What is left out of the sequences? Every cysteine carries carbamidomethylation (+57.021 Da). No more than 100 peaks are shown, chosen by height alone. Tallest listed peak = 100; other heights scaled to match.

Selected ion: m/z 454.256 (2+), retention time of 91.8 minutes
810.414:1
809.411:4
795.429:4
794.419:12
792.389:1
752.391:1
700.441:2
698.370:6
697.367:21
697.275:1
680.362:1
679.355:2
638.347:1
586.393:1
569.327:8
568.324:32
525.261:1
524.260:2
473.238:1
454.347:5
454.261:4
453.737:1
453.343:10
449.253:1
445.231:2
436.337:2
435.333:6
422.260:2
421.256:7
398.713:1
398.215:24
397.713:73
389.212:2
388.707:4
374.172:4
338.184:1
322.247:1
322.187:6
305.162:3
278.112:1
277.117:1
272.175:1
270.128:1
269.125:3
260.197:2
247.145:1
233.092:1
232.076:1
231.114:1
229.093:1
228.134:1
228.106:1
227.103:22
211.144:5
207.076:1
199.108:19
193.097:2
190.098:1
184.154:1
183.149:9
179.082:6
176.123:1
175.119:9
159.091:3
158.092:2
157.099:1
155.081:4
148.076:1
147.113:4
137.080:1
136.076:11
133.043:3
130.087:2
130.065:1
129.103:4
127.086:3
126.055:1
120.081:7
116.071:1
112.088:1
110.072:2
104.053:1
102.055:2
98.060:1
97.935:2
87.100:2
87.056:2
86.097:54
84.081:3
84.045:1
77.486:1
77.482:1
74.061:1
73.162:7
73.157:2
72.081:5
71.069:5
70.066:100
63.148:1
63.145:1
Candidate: LPEFVFR
Conf.: 98%
Monoisotopic mass: 906.4963 Da
Share of listed intensity explained: 78%
Backbone bonds with an ion: 6 of 6
Observed mass: 906.497 Da
Residues the ladder does not order: none
Interpreted peaks: 70.066 is imm P, 71.069 is imm P isotope, 72.081 is imm V, 84.045 is imm E-H2O, 86.097 is imm L/I, 87.100 is imm L/I isotope, 102.055 is imm E, 112.088 is imm R-NH3, 120.081 is imm F, 158.092 is y1-NH3, 175.119 is y1, 176.123 is y1 isotope, 183.149 is a2, 184.154 is a2 isotope, 199.108 is int(PE-CO), 211.144 is b2, 227.103 is int(PE), 228.106 is int(PE) isotope, 247.145 is int(FV), 277.117 is int(EF), 305.162 is y2-NH3, 322.187 is y2, 374.172 is int(PEF), 388.707 is y6-H2O++, 389.212 is y6-H2O++ isotope, 397.713 is y6++, 398.215 is y6++ isotope, 398.713 is y6++ 2nd isotope, 421.256 is y3, 422.260 is y3 isotope, 473.238 is int(PEFV), 568.324 is y4, 569.327 is y4 isotope, 679.355 is y5-H2O, 680.362 is y5-H2O isotope, 697.367 is y5, 698.370 is y5 isotope, 794.419 is y6, 795.429 is y6 isotope

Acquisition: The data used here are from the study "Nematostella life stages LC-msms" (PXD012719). Sample source (organism): Nematostella vectensis. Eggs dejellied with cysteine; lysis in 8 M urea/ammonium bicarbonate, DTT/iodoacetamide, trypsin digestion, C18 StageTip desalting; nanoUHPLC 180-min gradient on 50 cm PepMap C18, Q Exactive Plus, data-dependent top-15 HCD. Cleavage enzyme: trypsin. The experiment used HCD for fragmentation.